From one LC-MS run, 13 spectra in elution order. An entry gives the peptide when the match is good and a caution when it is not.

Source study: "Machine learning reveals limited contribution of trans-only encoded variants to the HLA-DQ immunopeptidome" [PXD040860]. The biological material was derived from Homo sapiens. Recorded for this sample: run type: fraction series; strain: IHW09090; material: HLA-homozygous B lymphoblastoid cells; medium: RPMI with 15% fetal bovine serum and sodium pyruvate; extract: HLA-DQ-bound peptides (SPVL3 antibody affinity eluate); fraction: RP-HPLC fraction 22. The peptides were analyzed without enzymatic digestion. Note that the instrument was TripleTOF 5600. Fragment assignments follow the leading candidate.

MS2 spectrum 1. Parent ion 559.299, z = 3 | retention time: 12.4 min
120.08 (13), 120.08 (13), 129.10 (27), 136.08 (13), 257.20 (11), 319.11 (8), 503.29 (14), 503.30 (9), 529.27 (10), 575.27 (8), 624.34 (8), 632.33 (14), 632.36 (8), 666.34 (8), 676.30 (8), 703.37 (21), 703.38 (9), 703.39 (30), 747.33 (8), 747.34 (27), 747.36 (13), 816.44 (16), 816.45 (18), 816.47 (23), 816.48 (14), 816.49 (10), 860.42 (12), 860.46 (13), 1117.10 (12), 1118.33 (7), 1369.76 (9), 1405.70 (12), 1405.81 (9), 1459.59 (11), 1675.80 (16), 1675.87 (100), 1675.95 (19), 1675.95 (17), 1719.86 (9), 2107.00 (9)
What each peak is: 129.10 is y1-18, 503.29 is y4, 529.27 is b5, 632.33 is y5, 676.30 is b6, 703.37 is y6, 747.33 is b7, 816.45 is y7, 860.42 is b8, 1675.87 is parent
Plausible peptides: {"KEAEAM(ox)ALLAEAERK": 0.99}
Modifications: oxidation on M6; Explained intensity: 38%; Cleavages seen: 7 of 14; Source protein: Alpha-soluble NSF attachment protein (NAPA, P54920); Location: 6-20

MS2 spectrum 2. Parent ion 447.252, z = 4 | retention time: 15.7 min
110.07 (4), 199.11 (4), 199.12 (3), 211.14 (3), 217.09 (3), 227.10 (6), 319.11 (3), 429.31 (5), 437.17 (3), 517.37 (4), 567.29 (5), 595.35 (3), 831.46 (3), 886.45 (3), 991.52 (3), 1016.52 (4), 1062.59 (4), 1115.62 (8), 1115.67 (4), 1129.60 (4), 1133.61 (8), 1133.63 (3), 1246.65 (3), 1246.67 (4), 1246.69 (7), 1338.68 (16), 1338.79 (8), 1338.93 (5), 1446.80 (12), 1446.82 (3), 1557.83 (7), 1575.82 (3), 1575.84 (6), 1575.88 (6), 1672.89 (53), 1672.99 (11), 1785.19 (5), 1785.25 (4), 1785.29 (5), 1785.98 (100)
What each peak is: 211.14 is b2, 991.52 is y9, 1133.61 is y11, 1246.67 is y12, 1338.68 is b14-18, 1446.80 is y14, 1557.83 is y15-18, 1575.84 is y15, 1672.89 is y16, 1785.98 is parent
Plausible peptides: {"LPESIIAAACSRSGRRV": 0.90}
Modifications: none; Explained intensity: 61%; Cleavages seen: 6 of 16; Source protein: Rab proteins geranylgeranyltransferase component A 1 (CHM, P24386); Location: 18-34

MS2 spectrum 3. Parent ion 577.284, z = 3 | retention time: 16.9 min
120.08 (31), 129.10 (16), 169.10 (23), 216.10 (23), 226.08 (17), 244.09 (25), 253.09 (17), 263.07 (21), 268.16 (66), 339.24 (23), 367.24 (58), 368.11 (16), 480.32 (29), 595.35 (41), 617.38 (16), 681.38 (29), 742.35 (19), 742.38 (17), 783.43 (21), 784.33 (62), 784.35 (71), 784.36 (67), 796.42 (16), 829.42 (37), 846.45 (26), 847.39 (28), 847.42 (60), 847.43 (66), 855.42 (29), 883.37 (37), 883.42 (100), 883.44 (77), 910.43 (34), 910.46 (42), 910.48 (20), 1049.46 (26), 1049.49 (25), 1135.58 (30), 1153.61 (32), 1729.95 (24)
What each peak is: 169.10 is b2, 253.09 is y2, 268.16 is int VPA, 368.11 is y3, 480.32 is int PAVVI, 595.35 is int PAVVID, 783.43 is y8-64, 784.35 is b8, 829.42 is y8-18, 847.42 is y8, 855.42 is a9, 883.42 is b9
Plausible peptides: {"APKGDEEGVPAVVIDM(ox)S": 0.90}
Modifications: oxidation on M16; Explained intensity: 36%; Cleavages seen: 5 of 16; Source protein: Plastin-2 (LCP1, P13796); Location: 307-323

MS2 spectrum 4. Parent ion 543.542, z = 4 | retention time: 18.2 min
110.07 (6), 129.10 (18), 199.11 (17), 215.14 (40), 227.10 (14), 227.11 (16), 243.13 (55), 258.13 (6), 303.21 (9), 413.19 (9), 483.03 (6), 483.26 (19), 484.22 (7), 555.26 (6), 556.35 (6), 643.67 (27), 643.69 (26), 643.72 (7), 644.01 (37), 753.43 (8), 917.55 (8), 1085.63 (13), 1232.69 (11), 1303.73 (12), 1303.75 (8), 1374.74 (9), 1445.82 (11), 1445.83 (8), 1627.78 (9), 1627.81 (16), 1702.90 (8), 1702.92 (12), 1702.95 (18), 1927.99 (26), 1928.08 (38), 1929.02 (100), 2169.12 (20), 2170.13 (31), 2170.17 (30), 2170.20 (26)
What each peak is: 215.14 is a2, 243.13 is b2, 303.21 is y3, 484.22 is int PEWA, 555.26 is int PEWAA, 643.67 is y18^3, 644.01 is y18^3 iso1, 917.55 is y8, 1232.69 is y11, 1303.73 is y12, 1374.74 is y13, 1445.82 is y14, 1702.92 is y16, 1929.02 is y18
Plausible peptides: {"LEPEWAAAASEVKEQTKGKV": 0.90}
Modifications: none; Explained intensity: 46%; Cleavages seen: 8 of 19; Source protein: Protein disulfide-isomerase A6 (PDIA6, Q15084); Location: 196-215

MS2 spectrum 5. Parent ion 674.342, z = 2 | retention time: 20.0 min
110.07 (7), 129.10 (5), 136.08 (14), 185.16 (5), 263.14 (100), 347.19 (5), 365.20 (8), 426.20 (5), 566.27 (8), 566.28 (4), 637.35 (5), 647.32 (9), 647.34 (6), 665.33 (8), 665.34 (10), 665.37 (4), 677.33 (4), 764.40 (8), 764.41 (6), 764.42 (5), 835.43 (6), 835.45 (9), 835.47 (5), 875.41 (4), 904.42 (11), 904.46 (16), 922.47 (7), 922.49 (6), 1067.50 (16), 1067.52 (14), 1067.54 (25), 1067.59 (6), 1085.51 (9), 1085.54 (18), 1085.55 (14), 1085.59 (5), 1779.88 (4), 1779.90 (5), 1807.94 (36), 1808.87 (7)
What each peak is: 136.08 is imm. Y, 263.14 is y2, 347.19 is b3-18, 365.20 is b3, 426.20 is y3, 566.27 is b6, 647.32 is b7-18, 665.33 is y6-18, 665.34 is b7, 764.40 is y7-18, 764.41 is b8, 835.45 is b9, 904.46 is b10-18, 922.47 is b10, 1067.52 is b11-18, 1085.54 is b11
Plausible peptides: {"NLHGGSVVASYPF": 0.99}
Modifications: none; Explained intensity: 55%; Cleavages seen: 7 of 12; Source protein: Carboxypeptidase D (CPD, O75976); Location: 255-267

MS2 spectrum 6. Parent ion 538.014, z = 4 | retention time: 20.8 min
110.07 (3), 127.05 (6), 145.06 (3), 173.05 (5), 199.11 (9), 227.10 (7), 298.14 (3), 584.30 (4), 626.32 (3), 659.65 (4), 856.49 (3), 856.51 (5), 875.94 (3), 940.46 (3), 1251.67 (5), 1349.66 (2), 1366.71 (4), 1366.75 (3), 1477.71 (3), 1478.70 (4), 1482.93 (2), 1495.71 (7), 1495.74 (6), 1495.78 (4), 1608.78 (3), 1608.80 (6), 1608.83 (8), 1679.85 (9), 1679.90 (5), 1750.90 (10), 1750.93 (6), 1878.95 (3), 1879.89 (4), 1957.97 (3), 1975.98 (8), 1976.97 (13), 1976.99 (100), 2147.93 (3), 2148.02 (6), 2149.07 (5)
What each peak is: 110.07 is imm. H, 145.06 is a2, 173.05 is b2, 199.11 is int PE-28, 227.10 is int PE, 298.14 is int PEA, 584.30 is b16^3, 626.32 is y10^2, 659.65 is y17^3, 875.94 is b16^2, 940.46 is y16^2, 1251.67 is y10, 1349.66 is y11-17, 1477.71 is y12-18, 1478.70 is y12-17, 1495.71 is y12, 1608.80 is y13, 1679.85 is y14, 1750.90 is b16, 1879.89 is y16, 1976.99 is y17
Plausible peptides: {"GDPEAALEDNLARIRENHE": 0.90}
Modifications: none; Explained intensity: 67%; Cleavages seen: 7 of 18; Source protein: Mannosyl-oligosaccharide 1,2-alpha-mannosidase IA (MAN1A1, P33908); Location: 111-129

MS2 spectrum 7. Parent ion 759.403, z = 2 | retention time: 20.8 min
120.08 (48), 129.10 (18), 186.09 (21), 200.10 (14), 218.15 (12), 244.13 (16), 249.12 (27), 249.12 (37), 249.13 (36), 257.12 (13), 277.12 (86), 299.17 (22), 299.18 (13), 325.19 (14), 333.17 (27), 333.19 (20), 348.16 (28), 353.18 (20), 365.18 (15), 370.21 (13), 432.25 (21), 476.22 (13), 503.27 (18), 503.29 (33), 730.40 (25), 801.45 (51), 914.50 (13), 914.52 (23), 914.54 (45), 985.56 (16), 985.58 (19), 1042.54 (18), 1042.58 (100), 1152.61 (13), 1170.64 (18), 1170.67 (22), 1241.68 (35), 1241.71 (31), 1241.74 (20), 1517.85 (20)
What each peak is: 120.08 is imm. F, 218.15 is y2, 244.13 is int DK, 249.12 is a2, 257.12 is int AQG, 277.12 is b2, 299.17 is int LAN, 333.17 is y3, 348.16 is b3, 432.25 is y4, 503.29 is y5, 730.40 is y7, 801.45 is y8, 914.54 is y9, 985.56 is y10, 1042.58 is y11, 1170.64 is y12, 1241.68 is y13
Plausible peptides: {"FEAQGALANIAVDKA": 0.99}
Modifications: none; Explained intensity: 60%; Cleavages seen: 11 of 14; Source protein: HLA class II histocompatibility antigen, DR alpha chain (HLA-DRA, P01903); Location: 79-93

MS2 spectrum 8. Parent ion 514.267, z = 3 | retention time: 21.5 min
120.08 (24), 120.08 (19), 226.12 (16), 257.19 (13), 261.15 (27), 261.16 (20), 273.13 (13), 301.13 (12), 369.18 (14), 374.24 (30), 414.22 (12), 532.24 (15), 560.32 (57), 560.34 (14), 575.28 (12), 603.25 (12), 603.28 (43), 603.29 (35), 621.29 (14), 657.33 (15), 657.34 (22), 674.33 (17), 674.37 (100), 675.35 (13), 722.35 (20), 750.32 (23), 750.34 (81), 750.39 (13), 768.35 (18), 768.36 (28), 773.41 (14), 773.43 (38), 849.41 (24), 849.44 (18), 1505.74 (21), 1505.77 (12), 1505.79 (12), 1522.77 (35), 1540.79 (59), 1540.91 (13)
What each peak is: 120.08 is imm. F, 261.16 is y2, 369.18 is b3-18, 374.24 is y3, 414.22 is int NWI, 532.24 is b4-18, 560.32 is y4, 575.28 is b9-18^2, 603.28 is b5-18, 621.29 is b5, 657.33 is y5-17, 674.37 is y5, 750.34 is b6-18, 768.36 is b6, 773.43 is y6, 849.41 is b7-18, 1540.79 is parent
Plausible peptides: {"EEKYAFVNWINK": 0.99}
Modifications: none; Explained intensity: 59%; Cleavages seen: 6 of 11

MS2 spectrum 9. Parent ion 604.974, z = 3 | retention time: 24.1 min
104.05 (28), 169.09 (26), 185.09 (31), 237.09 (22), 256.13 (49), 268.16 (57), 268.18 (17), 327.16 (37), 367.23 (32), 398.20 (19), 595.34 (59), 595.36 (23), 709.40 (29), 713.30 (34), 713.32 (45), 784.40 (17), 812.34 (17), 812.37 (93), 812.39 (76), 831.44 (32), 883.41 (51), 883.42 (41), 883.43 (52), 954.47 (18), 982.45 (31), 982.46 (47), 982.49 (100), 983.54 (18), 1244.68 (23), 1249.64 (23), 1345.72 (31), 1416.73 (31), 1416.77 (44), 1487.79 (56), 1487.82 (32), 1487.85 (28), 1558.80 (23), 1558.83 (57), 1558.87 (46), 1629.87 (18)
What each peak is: 104.05 is imm. M, 237.09 is y2, 268.16 is b3, 367.23 is int VPAV, 398.20 is int PKGD, 831.44 is y8, 883.42 is b9, 982.49 is b10, 1249.64 is b13, 1558.80 is b16-18
Plausible peptides: {"VAPKGDEEGVPAVVIDMS": 0.90}
Modifications: none; Explained intensity: 25%; Cleavages seen: 5 of 17; Source protein: Plastin-2 (LCP1, P13796); Location: 306-323

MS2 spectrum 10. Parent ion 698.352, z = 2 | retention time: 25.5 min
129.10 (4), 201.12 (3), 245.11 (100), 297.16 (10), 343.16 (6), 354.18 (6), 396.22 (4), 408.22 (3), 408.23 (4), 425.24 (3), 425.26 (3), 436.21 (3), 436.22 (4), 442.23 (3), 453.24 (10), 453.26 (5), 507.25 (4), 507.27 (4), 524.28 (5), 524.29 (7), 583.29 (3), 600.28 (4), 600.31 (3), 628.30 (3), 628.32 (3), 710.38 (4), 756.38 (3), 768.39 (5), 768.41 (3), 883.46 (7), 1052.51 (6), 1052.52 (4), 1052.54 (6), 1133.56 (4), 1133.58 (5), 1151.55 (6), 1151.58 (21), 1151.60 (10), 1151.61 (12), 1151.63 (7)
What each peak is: 129.10 is a2, 245.11 is y2, 297.16 is int PAQ, 354.18 is int GPAQ, 396.22 is int PAQV, 442.23 is b5, 600.31 is a6, 628.30 is b6, 756.38 is b8, 768.39 is y8, 1052.51 is b11, 1133.58 is b12-18, 1151.58 is b12
Plausible peptides: {"GVVDAWAGPAQVPE": 0.90}
Modifications: none; Explained intensity: 56%; Cleavages seen: 5 of 13; Source protein: Leukosialin (SPN, P16150); Location: 298-311

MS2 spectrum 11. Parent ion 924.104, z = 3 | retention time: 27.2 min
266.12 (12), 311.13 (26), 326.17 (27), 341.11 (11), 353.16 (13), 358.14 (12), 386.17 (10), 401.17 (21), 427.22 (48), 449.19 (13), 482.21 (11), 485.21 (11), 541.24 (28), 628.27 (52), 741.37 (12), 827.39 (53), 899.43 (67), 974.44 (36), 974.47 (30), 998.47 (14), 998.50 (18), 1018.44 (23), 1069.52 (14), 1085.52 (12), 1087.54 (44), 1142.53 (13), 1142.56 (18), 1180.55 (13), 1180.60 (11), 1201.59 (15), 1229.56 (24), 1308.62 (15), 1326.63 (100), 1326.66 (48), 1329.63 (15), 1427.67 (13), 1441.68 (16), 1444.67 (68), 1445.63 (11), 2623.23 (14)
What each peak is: 401.17 is int AAEE, 541.24 is y9-17^2, 974.47 is b8, 1201.59 is b10, 1308.62 is y11-18, 1326.63 is y11, 1427.67 is b12-17, 1444.67 is b12, 2623.23 is y22-18
Plausible peptides: {"EQIQEMKSNLENIDFKM(ox)AAEEEK": 0.60}

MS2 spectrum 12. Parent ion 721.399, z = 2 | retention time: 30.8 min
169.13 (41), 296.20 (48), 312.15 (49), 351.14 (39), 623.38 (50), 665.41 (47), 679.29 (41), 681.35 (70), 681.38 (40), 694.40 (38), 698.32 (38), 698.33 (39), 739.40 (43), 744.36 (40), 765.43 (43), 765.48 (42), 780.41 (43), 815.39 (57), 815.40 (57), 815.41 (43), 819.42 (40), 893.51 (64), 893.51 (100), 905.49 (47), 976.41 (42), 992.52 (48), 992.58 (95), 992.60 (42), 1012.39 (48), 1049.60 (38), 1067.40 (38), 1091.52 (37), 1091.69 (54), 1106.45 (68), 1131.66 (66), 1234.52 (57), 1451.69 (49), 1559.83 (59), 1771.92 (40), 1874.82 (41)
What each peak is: 623.38 is b6, 694.40 is b7, 819.42 is y10, 893.51 is b10, 992.58 is b11
Plausible peptides: {"LVDPVVAAGAVVTSSG": 0.90}
Modifications: none; Explained intensity: 15%; Cleavages seen: 4 of 15; Source protein: Sialidase-1 (NEU1, Q99519); Location: 313-328

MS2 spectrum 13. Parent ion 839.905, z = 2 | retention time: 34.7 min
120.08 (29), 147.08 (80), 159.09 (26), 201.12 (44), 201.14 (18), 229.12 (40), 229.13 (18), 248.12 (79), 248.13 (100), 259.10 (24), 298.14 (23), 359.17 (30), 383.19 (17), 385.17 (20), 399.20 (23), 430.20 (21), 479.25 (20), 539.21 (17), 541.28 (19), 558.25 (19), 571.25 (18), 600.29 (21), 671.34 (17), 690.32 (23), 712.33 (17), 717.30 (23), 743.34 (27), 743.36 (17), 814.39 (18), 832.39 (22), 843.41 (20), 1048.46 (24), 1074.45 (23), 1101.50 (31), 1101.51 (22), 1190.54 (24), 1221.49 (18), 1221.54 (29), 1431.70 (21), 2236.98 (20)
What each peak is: 147.08 is y2, 430.20 is y5, 1190.54 is y13
Plausible peptides: {"MTAGKCIGAIAMTEPGAG": 0.45}